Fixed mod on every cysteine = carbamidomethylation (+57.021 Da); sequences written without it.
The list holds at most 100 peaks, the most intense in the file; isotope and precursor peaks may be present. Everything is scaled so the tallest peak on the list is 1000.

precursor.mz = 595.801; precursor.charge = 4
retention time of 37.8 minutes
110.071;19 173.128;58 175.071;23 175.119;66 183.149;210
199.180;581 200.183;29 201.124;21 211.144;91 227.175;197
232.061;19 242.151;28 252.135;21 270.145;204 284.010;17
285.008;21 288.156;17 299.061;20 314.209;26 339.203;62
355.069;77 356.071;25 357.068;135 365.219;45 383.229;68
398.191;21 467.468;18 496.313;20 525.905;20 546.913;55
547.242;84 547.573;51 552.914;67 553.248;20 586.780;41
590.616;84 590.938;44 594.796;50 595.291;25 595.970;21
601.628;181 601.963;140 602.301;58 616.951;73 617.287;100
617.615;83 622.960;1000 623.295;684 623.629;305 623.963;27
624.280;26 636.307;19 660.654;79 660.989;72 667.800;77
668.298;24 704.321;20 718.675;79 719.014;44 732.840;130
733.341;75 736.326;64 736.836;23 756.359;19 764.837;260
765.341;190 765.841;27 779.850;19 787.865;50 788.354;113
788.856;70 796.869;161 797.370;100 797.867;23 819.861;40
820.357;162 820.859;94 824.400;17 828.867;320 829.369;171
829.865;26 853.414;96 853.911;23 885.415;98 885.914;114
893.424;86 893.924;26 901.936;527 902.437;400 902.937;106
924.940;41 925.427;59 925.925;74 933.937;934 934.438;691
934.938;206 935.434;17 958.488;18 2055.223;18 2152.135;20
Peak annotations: {"110.07": "immonium H", "173.13": "internal LS-CO", "175.07": "internal SS", "175.12": "y1", "183.15": "internal IP-CO", "199.18": "a2", "200.18": "a2 isotope", "201.12": "internal LS", "211.14": "internal IP", "227.18": "b2", "242.15": "internal IQ", "270.15": "internal LSS-H2O", "288.16": "internal LSS", "314.21": "b3", "339.20": "internal PIQ", "383.23": "b4-H2O", "398.19": "y6++", "496.31": "b5-H2O", "547.24": "y8-NH3++", "552.91": "y13+++", "553.25": "y13+++ isotope", "622.96": "y15+++", "623.30": "y15+++ isotope", "623.63": "y15+++ 2nd isotope", "623.96": "y15+++ 3rd isotope", "624.28": "y9++", "660.65": "y16+++", "660.99": "y16+++ isotope", "667.80": "y10++", "668.30": "y10++ isotope", "718.68": "y18+++", "719.01": "y18+++ isotope", "732.84": "y12-CH4SO++", "733.34": "y12-CH4SO++ isotope", "736.33": "y11++", "764.84": "y12++", "765.34": "y12++ isotope", "765.84": "y12++ 2nd isotope", "796.87": "y13-CH4SO++", "797.37": "y13-CH4SO++ isotope", "797.87": "y13-CH4SO++ 2nd isotope", "819.86": "y13-H2O++", "820.36": "y13-NH3++", "820.86": "y13-NH3++ isotope", "828.87": "y13++", "829.37": "y13++ isotope", "829.87": "y13++ 2nd isotope", "853.41": "y14-CH4SO++", "853.91": "y14-CH4SO++ isotope", "885.42": "y14++", "885.91": "y14++ isotope", "901.94": "y15-CH4SO++", "902.44": "y15-CH4SO++ isotope", "902.94": "y15-CH4SO++ 2nd isotope", "924.94": "y15-H2O++", "925.43": "y15-NH3++", "925.93": "y15-NH3++ isotope", "933.94": "y15++", "934.44": "y15++ isotope", "934.94": "y15++ 2nd isotope", "935.43": "y15++ 3rd isotope"}
Potential peptides:
#1 LLSSIPIQGHSHWEETSM[+15.9949]RR, 0.99
PTMs: oxidation on M18 | Chemical formula: C102H162N32O32S | Monoisotopic mass: 2379.1754 Da | Intensity explained: 83% | Backbone bonds with an ion: 12 of 19 | Protein: Globoside alpha-1,3-N-acetylgalactosaminyltransferase 1 (GBGT1, Q8N5D6) | Location: 164-183 | Protein's organism: Homo sapiens | Neutral mass: 2379.175 Da

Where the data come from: Sample species: Homo sapiens. The sample was digested using trypsin. Fragmentation method: HCD.